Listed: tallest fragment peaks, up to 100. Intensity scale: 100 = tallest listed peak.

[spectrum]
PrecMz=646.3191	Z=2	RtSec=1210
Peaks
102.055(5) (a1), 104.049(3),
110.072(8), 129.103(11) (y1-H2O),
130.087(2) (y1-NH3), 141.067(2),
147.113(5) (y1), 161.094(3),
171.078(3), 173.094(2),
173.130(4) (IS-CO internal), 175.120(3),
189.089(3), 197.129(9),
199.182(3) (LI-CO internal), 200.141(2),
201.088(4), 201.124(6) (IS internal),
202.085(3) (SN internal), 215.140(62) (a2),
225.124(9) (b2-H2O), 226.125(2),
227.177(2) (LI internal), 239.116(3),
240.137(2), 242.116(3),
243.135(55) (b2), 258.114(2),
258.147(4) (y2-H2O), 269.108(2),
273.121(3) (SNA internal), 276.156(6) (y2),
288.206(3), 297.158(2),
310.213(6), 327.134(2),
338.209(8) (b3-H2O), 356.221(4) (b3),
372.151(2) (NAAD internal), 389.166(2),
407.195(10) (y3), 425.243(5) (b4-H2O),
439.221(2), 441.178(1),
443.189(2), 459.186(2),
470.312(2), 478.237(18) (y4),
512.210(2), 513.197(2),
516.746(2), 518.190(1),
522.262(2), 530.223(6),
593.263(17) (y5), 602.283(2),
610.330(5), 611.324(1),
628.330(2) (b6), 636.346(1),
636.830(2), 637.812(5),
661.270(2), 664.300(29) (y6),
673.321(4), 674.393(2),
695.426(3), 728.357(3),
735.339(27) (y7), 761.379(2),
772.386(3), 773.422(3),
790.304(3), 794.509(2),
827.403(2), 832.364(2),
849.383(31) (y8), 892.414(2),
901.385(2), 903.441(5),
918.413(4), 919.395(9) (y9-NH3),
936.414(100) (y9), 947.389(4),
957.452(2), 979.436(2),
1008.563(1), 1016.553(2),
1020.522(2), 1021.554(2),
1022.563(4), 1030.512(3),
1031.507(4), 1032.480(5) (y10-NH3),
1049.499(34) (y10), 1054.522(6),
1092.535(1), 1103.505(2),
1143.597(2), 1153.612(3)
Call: ELISNAADAMEK (0.99)
Mods: none
Calculated mass: 1290.6126 Da
Protein: Chaperone protein HtpG (htpG, A0A8S0XBU3)
Protein positions: 35-46
Organism: Acididesulfobacillus acetoxydans
Precursor neutral mass: 1290.624 Da

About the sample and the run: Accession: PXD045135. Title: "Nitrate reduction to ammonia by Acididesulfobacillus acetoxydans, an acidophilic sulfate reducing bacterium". Source organism: Acididesulfobacillus acetoxydans. Sample details: strain: DSM 29876; material: cells; medium: anoxic basal medium with glycerol and yeast extract; time: mid-exponential phase; treatment: nitrate as electron acceptor (20 mM nitrate). Protease: trypsin. MS2 spectra: HCD, acquired on Orbitrap Exploris 480.